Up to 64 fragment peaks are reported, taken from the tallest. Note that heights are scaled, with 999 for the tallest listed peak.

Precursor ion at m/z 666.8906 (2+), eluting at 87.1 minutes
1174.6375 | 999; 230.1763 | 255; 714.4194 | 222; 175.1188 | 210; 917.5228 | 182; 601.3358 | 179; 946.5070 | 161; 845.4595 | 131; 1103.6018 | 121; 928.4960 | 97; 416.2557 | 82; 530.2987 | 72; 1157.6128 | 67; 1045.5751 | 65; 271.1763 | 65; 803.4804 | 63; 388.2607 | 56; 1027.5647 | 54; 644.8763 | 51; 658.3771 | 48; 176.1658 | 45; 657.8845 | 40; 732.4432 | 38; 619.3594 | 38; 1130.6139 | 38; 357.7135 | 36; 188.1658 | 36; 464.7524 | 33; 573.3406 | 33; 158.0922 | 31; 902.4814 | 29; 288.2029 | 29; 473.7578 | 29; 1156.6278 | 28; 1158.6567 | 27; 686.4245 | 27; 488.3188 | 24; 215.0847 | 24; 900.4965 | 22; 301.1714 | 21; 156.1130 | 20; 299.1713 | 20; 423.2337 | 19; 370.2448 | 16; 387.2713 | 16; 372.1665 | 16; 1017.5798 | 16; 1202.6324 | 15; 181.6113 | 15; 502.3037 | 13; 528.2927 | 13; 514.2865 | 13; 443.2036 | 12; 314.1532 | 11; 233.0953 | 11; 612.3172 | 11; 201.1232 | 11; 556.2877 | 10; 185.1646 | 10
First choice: [+229.1629]-WNAIMTVLR
Probability: 99%
Lower-ranked matches: none in contention
PTMs: a TMT 6/10/11-plex tag on the N-terminus; Molecular formula: C58[13C]4H102N15[15N]O14S; Mass error: +6.0 ppm; Bond coverage: 8 of 8; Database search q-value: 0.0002; From protein: Pyruvate dehydrogenase E1 component (aceE, P0AFG9); Precursor neutral mass: 1331.767 Da; Stretches of unproven order: none
Identified fragments: 158.0922 [y1-NH3], 175.1188 [y1], 201.1232 [int(TV)], 215.0847 [int(MT-H2O)], 233.0953 [int(MT)], 271.1763 [y2-NH3], 288.2029 [y2], 299.1713 [int(NAI)], 370.2448 [y3-NH3], 387.2713 [y3], 388.2607 [a1], 416.2557 [b1], 488.3188 [y4], 502.3037 [a2], 530.2987 [b2], 573.3406 [a3], 601.3358 [b3], 619.3594 [y5], 657.8845 [precursor-H2O++], 658.3771 [precursor-NH3++], 714.4194 [b4], 732.4432 [y6], 803.4804 [y7], 845.4595 [b5], 900.4965 [y8-NH3], 917.5228 [y8], 928.4960 [b6-H2O], 946.5070 [b6], 1017.5798 [a7], 1027.5647 [b7-H2O], 1045.5751 [b7], 1158.6567 [b8]

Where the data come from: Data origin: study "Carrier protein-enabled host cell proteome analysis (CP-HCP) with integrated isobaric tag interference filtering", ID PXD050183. The analysed material came from Escherichia coli. Sample details: strain: DH5-alpha; material: cell lysate digest; medium: LB broth. The digest was prepared with trypsin. Mass spectrometer: Orbitrap Fusion. Fragmentation method: HCD.